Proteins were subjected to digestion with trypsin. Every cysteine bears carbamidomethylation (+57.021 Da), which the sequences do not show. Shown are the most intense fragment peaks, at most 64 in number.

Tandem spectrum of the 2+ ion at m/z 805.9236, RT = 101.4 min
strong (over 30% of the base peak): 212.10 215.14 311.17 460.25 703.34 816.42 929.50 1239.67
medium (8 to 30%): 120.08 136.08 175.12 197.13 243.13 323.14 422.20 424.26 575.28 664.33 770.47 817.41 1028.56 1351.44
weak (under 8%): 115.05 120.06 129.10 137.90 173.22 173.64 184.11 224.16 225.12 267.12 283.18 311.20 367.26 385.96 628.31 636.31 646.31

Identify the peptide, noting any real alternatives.
ELEPNVILGAN[+0.9840]GIDR (confidence 99%)

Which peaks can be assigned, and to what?
  175.12 y1 +R
  460.25 y4 +GID
  575.28 y5 +N[+0.9840]
  646.31 y6 +A
  703.34 y7 +G
  816.42 y8 +L
  929.50 y9 +I
  1239.67 y12 +PNV
  243.13 b2 +EL
  628.31 y6-H2O
  225.12 b2-H2O
  664.33 b6-H2O
  215.14 a2
  184.11 internal-PN-CO
  212.10 internal-PN
  311.17 internal-PNV
  424.26 internal-PNVI

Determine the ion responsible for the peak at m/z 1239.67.
The ion observed at m/z 1239.67 is y12. It represents the last 12 residues (PNVILGANGIDR), charge 1+.

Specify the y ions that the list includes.
y1, y4, y5, y6, y7, y8, y9 and y12.

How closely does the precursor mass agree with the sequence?
From the calculated m/z, 805.9229, an error of +0.9 ppm follows.